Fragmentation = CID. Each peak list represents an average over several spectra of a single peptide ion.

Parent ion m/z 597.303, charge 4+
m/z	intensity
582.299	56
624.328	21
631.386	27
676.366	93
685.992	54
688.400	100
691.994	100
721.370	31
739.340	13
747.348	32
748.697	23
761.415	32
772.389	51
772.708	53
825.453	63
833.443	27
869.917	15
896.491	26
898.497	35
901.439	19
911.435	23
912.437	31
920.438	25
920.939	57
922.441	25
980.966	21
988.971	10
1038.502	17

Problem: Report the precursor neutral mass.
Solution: M = (m/z − 1.00728) × 4 = 2385.183 Da.

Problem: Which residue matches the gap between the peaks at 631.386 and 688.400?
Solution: A residue mass of 57.021, that of glycine (G), matches the observed gap of 57.014.

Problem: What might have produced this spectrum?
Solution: AAGIPHTFVC[+57.0215]SYWAHGFVLPR
Probability correct: 0.99

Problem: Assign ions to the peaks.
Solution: 688.400 y6, 691.994 y17+++, 825.453 y7, 582.299 internal PHTFV, 772.389 y20+++, 631.386 y5, 896.491 y8, 920.438 y15++, 748.697 y19+++, 911.435 y15-H2O++, 869.917 y14++, 988.971 y16++

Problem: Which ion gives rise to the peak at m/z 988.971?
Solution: The m/z 988.971 peak is y16++, meaning the last 16 residues (HTFVCSYWAHGFVLPR), charge 2+.

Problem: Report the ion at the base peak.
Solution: Ion: y6. m/z: 688.400. Corresponds to the last 6 residues (GFVLPR), charge 1+.